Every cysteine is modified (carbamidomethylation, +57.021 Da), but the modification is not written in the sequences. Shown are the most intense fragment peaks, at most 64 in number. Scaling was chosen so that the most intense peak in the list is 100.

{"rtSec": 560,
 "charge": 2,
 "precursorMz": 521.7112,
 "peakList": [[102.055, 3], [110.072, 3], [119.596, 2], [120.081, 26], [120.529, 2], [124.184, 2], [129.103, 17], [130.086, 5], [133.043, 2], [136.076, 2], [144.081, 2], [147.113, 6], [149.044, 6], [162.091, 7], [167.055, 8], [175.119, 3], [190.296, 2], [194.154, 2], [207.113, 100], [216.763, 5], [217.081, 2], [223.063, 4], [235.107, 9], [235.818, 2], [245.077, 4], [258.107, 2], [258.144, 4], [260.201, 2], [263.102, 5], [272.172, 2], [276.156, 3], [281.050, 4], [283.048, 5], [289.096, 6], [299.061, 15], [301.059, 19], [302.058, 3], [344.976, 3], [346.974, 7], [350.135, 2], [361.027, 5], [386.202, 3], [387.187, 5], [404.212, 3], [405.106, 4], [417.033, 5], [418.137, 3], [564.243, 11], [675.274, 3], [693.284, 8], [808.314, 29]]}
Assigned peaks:
147.113 → y1
276.156 → y2
404.212 → y3
564.243 → y4
693.284 → y5
808.314 → y6
235.107 → b2
350.135 → b3
129.103 → y1-H2O
130.086 → y1-NH3
258.144 → y2-H2O
386.202 → y3-H2O
387.187 → y3-NH3
675.274 → y5-H2O
207.113 → a2
217.081 → internal DE-CO
245.077 → internal DE
258.107 → internal QE
263.102 → internal FD
289.096 → internal CQ
405.106 → internal DEC
418.137 → internal ECQ
102.055 → immonium E
120.081 → immonium F
133.043 → immonium C(cam)
Best candidate: SFDECQEK (99%)
PTMs: only the fixed ones
Molecular formula: C42H63N11O18S
Share of listed intensity explained: 68%
Cleavages seen: 6 of 7
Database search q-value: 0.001
From protein: PRA1 family protein (H312_00298, A0A059F4Z3)
Residues: 38-45

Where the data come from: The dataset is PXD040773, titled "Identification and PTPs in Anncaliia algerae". Sample organism: Anncaliia algerae. The study sought new polar tube proteins of the microsporidian Anncaliia algerae. Polar tubes were purified from germinated spores, and their proteins were extracted in three ways (total extract, SDS extract, and sequential SDS then DTT extract) and identified by LC-MS/MS. Conditions of this sample: material: purified polar tubes from germinated spores; extract: 2.5% SDS extract. Peptides were produced with trypsin as the protease. Instrument used: Q Exactive HF. Fragmentation used: HCD.